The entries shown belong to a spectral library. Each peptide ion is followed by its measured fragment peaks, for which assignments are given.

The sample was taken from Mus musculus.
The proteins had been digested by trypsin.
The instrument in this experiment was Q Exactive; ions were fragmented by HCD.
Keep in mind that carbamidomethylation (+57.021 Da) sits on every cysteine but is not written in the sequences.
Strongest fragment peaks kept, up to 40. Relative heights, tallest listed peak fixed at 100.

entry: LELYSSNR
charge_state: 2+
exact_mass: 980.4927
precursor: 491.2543
peak_list:
- [120.08, 22]
- [129.10, 38]
- [130.09, 26]
- [136.08, 48, "immonium Y"]
- [147.11, 34]
- [154.05, 19]
- [157.13, 9]
- [158.09, 14, "y1-17"]
- [159.09, 18]
- [164.12, 10]
- [169.13, 10]
- [170.06, 21]
- [171.08, 11]
- [175.12, 60, "y1"]
- [185.17, 37]
- [187.14, 10]
- [197.13, 17]
- [204.13, 10]
- [209.14, 40]
- [215.14, 87, "a2"]
- [226.12, 16]
- [235.08, 10]
- [237.13, 18]
- [243.13, 68, "b2"]
- [244.17, 33]
- [249.16, 17]
- [272.13, 10, "y2-17"]
- [347.19, 13]
- [440.29, 10]
- [463.23, 50, "y4"]
- [469.28, 16]
- [537.34, 15]
- [626.29, 74, "y5"]
- [640.28, 18]
- [648.31, 13]
- [739.37, 100, "y6"]
- [745.45, 11]
- [747.38, 17]
- [769.33, 40]
- [868.41, 33, "y7"]
Confidence: 99%

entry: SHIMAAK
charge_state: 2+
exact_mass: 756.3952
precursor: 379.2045
peak_list:
- [129.10, 90, "y1-18"]
- [130.09, 61, "y1-17"]
- [133.04, 13]
- [136.08, 20]
- [147.11, 58, "y1"]
- [152.08, 11]
- [166.06, 11]
- [167.09, 14]
- [169.13, 16]
- [175.12, 35]
- [179.09, 11]
- [183.12, 31]
- [195.09, 10]
- [197.10, 18, "a2"]
- [203.12, 9]
- [207.09, 9, "b2-18"]
- [208.07, 24]
- [217.14, 13, "int(IM-28)"]
- [218.15, 25, "y2"]
- [223.16, 14, "int(HI-28)"]
- [225.10, 100, "b2"]
- [245.13, 14, "int(IM)"]
- [251.15, 12, "int(HI)"]
- [254.12, 10]
- [272.14, 19]
- [289.19, 18, "y3"]
- [316.17, 15, "int(IMA)"]
- [335.69, 11, "y6^2"]
- [338.18, 38, "b3"]
- [342.06, 48]
- [343.23, 16]
- [359.08, 13]
- [362.18, 12]
- [385.10, 12]
- [402.23, 15]
- [420.23, 18, "y4"]
- [469.22, 10, "b4"]
- [470.11, 20]
- [533.31, 19, "y5"]
- [645.34, 8]
Confidence: 99%

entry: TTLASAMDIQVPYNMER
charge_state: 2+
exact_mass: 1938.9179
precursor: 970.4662
peak_list:
- [120.08, 14]
- [129.10, 5]
- [130.09, 4]
- [136.08, 9, "immonium Y"]
- [156.08, 18]
- [175.12, 24, "y1"]
- [185.09, 18, "b2-18"]
- [185.13, 5, "int(LA)"]
- [203.10, 12, "b2"]
- [212.10, 9]
- [235.12, 18]
- [253.13, 19]
- [298.18, 28, "b3-18"]
- [302.32, 4]
- [316.19, 5, "b3"]
- [325.15, 5]
- [375.17, 10, "int(PYN)"]
- [438.23, 14]
- [456.24, 5, "b5-18"]
- [469.31, 11]
- [476.17, 4]
- [527.28, 5, "b6-18"]
- [640.30, 13]
- [671.37, 14]
- [777.39, 27]
- [792.34, 9, "y6-17"]
- [809.36, 100, "y6"]
- [895.57, 9]
- [908.44, 18, "y7"]
- [909.43, 5]
- [1019.48, 11, "y8-17"]
- [1036.49, 37, "y8"]
- [1149.57, 24, "y9"]
- [1264.60, 27, "y10"]
- [1395.64, 27, "y11"]
- [1456.86, 4]
- [1466.67, 12, "y12"]
- [1553.73, 16, "y13"]
- [1554.70, 15]
- [1624.76, 12, "y14"]
Confidence: 99%